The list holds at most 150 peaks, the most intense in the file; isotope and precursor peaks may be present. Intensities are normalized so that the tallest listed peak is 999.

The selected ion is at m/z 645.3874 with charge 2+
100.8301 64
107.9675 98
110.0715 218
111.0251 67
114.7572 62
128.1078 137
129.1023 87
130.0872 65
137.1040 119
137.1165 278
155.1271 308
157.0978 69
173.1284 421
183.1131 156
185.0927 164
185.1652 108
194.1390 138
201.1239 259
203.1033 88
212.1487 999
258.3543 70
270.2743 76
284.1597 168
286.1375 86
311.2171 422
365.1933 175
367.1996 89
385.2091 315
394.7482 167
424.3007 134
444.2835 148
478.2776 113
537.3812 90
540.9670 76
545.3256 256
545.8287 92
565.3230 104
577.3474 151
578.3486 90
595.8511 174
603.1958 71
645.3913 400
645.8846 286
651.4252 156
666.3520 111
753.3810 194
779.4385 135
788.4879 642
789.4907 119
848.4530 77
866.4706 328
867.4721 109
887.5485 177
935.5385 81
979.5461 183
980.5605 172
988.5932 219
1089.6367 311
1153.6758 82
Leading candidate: VTTTVHNIIVGK[Label:13C(6)15N(2)]
P(correct): 0.99
Mods: a heavy SILAC label on K12
Formula: C51[13C]6H100N14[15N]2O17
Error: +0.6 ppm
From protein: Oxysterol-binding protein 1 (OSBP, P22059)
Neutral mass: 1288.760 Da
Peak identities: y(1) (155.13), y(2) (212.15), y(3) (311.22), y(4) (424.30), y(5) (537.38), y(6) (651.43), y(7) (788.49), y(7) 2+ (394.75), y(8) (887.55), y(8) 2+ (444.28), y(9) (988.59), y(10) (1089.64), y(10) 2+ (545.33), y(11) 2+ (595.85), b(2) (201.12), b(7) (753.38), b(8) (866.47), b(9) (979.55), y(1)-H2O (137.12), y(2)-H2O (194.14), b(2)-H2O (183.11), b(3)-H2O (284.16), b(4)-H2O (385.21), b(8)-H2O (848.45), a(2) (173.13), VG-CO internal (129.10), VG internal (157.10), TT-H2O internal (185.09), TT internal (203.10), HNI internal (365.19), HNII internal (478.28), immonium H (110.07), y(10) 2+ M+1 (545.83), y(7) M+1 (789.49), b(8) M+1 (867.47)

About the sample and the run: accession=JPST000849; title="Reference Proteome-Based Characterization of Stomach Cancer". The sample was sourced from Homo sapiens. Sample details: strain: SNU-1; material: cells; health: stomach cancer; fraction: fraction 7. The enzyme used for digestion was trypsin. Fragment spectra were generated by HCD and measured on Q Exactive.